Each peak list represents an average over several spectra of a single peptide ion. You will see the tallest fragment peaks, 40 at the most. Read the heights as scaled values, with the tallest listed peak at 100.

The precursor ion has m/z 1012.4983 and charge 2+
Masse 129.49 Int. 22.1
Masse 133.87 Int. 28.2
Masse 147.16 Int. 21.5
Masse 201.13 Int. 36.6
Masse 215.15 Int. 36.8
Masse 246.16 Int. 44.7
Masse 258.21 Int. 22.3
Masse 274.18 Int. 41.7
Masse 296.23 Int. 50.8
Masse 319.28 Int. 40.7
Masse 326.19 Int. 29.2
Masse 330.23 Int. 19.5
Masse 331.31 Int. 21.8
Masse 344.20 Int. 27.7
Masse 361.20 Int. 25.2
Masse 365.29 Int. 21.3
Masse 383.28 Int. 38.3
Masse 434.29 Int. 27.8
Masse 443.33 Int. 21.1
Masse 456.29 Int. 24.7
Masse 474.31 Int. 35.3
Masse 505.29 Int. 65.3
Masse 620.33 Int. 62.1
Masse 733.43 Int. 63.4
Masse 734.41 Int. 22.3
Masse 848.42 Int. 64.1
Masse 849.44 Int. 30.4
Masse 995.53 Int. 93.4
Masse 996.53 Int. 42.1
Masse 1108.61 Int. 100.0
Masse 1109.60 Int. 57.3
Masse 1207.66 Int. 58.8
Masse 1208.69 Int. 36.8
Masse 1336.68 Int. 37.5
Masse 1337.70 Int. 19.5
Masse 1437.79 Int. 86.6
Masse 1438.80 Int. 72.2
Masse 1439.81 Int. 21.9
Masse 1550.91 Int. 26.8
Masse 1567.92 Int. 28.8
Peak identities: {"147.16": "y1", "201.13": "b2", "296.23": "b3-H2O", "319.28": "y3", "434.29": "y4", "456.29": "b4-H2O", "474.31": "b4", "505.29": "y5", "620.33": "y6", "733.43": "y7", "734.41": "y7+i", "848.42": "y8", "849.44": "y8+i", "995.53": "y9", "996.53": "y9+i", "1108.61": "y10", "1109.60": "y10+i", "1207.66": "y11", "1208.69": "y11+i", "1336.68": "y12", "1337.70": "y12+i", "1437.79": "y13", "1438.80": "y13+i", "1550.91": "y14"}
Top candidate: LSLC(+57.02)ITEVLFDIDADGDK
Confidence: 0.99
Could also be: -
PTMs: carbamidomethylation on C4

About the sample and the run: The analysed material came from Zea mays. Method used for fragmentation: HCD. Low-resolution MS/MS; allow 0.5 m/z on fragment masses.